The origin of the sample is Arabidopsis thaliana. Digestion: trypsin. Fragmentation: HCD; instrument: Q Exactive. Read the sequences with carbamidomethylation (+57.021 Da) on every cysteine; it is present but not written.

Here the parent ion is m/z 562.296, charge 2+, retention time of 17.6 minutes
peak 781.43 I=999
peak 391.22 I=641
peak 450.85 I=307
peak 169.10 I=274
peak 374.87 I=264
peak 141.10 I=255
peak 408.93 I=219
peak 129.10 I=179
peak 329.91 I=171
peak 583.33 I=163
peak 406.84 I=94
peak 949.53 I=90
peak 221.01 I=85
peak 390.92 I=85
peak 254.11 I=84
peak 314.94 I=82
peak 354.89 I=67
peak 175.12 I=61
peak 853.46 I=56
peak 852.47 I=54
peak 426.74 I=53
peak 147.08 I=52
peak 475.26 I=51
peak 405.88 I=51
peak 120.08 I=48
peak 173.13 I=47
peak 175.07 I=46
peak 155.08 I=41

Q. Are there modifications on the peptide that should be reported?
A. No reportable modification.

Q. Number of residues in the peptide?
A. Number of residues: 11.

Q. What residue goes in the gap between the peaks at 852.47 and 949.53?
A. The two peaks differ by 97.06; this matches proline (P), residue mass 97.05.

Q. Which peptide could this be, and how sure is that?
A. SSPAPTTHVAR, probability 0.99

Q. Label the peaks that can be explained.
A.
y7: 781.43
y7++: 391.22
int(PA): 169.10
int(PA-CO): 141.10
y5: 583.33
y9: 949.53
b3-H2O: 254.11
y1: 175.12
y8: 852.47
y8++: 426.74
a2: 147.08
y9++: 475.26
b2: 175.07